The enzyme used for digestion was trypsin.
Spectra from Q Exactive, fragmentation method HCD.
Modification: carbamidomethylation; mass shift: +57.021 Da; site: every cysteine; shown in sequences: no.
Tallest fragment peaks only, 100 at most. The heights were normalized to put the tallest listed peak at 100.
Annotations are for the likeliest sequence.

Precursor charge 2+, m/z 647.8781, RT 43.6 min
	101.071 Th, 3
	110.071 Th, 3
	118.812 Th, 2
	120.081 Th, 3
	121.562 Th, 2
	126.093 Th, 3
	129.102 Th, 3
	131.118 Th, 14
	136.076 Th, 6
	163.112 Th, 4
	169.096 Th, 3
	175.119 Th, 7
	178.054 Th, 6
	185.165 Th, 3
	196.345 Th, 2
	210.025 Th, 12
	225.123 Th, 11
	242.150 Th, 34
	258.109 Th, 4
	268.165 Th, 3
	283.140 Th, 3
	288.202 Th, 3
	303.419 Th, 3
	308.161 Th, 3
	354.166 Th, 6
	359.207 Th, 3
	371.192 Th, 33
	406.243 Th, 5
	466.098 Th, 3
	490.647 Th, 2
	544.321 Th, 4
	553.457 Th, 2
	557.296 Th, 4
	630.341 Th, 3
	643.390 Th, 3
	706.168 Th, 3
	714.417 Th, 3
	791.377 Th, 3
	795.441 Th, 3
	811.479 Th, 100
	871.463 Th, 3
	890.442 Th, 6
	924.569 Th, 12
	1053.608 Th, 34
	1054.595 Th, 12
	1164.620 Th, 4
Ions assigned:
- 811.479: y(7)
- 242.150: b(2)
- 1053.608: y(9)
- 371.192: b(3)
- 924.569: y(8)
- 225.123: b(2)-NH3
- 175.119: y(1)
- 354.166: b(3)-NH3
- 406.243: y(7)++
- 544.321: y(4)
- 258.109: int QE
- 169.096: int PA
- 101.071: Q immonium
- 643.390: y(5)
- 268.165: int PAV
First choice: LQELPAVIQQR
Match confidence: 0.99
Modified residues: none | Formula: C57H99N17O17 | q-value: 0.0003 | Observed mass: 1293.742 Da | Order not shown by the fragments: L1-Q2, P5-A6, I8-Q10